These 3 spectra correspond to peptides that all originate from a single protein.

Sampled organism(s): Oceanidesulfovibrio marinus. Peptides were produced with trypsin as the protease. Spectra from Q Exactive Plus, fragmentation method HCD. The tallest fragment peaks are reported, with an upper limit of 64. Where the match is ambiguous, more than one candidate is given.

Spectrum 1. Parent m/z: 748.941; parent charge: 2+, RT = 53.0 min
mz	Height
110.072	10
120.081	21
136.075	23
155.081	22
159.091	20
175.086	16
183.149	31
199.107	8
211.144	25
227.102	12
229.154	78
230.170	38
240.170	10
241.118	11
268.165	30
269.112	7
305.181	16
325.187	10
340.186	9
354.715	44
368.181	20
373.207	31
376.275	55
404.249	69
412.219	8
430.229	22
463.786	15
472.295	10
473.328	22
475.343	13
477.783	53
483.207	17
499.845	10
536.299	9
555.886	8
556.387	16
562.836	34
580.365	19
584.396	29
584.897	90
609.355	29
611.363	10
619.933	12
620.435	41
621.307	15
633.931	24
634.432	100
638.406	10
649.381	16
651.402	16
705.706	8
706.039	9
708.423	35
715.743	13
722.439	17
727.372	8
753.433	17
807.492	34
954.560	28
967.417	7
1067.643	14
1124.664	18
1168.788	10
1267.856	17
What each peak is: 477.783 b6^2, 230.170 whole tag, 708.423 b4, 562.836 b8^2, 807.492 b5, 373.207 y4, 268.165 int. LGP, 609.355 b3, 954.560 b6, 430.229 y5, 120.081 imm(F), 1124.664 b8, 1067.643 b7, 325.187 int. GPLG, 472.295 b2, 110.072 imm(H), 611.363 b9^2, 412.219 y5-H2O
Interpretation: [+229.1629]-LEHVVFLGPLGS
Reliability: 0.99
Competing matches: none

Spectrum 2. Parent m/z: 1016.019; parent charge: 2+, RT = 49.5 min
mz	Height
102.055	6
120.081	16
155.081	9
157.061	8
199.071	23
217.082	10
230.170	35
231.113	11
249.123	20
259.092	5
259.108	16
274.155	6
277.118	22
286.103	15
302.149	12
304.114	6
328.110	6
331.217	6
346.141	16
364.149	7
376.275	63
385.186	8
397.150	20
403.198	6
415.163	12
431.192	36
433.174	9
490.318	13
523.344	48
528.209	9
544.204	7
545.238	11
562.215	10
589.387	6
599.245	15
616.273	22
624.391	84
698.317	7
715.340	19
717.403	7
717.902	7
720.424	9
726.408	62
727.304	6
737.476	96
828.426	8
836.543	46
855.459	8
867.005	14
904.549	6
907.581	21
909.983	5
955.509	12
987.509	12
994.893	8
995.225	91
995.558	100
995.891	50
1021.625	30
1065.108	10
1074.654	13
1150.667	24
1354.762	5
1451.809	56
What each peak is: 737.476 y4, 624.391 y3, 376.275 y1, 726.408 y11^2, 1451.809 y11, 523.344 y2, 836.543 y5, 431.192 int. EPGF, 230.170 whole tag, 1021.625 y7, 1150.667 y8, 199.071 int. SE-H2O, 277.118 b2, 616.273 int. PGFENA, 907.581 y6, 249.123 a2, 259.108 b2-H2O, 120.081 imm(F), 346.141 b3-H2O, 286.103 int. SSE-H2O, 302.149 int. PGF, 545.238 int. PGFEN, 562.215 b5-H2O, 217.082 int. SE, 433.174 b4-H2O, 155.081 int. PG, 717.902 y11-NH3^2, 364.149 b3, 717.403 y11-H2O^2, 102.055 a1, 304.114 int. SSE, 1354.762 y10
Interpretation: EFSSEPGFENAVLTFK[+229.1629]
Reliability: 0.99
Competing matches: none

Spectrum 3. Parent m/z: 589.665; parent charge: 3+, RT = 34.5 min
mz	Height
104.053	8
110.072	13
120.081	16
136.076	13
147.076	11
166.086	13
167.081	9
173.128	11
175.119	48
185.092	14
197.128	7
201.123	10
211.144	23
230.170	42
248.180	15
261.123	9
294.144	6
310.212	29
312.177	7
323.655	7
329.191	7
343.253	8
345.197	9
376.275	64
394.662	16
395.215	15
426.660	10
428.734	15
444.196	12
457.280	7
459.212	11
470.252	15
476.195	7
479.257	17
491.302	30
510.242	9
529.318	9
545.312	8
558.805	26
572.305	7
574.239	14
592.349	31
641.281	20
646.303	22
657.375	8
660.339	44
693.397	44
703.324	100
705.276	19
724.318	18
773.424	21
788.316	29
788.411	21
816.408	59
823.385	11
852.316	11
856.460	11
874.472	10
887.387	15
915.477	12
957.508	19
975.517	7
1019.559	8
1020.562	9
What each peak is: 376.275 y1, 660.339 b4, 693.397 y4, 230.170 whole tag, 592.349 y3, 491.302 y2, 773.424 b5, 957.508 b7-H2O, 856.460 b6-H2O, 874.472 b6, 545.312 b3, 975.517 b7
Interpretation: [+229.1629]-SVEDLTTVTTDK[+229.1629]
Reliability: 0.99
Competing matches: none

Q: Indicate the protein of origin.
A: Glycine--tRNA ligase beta subunit (glyS, A0A6M4X901).

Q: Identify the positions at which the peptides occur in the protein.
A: SVEDLTTVTTDK (98-109), LEHVVFLGPLGS (346-357), EFSSEPGFENAVLTFK (570-585).

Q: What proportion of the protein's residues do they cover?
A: They cover 40 of 693 residues (6%).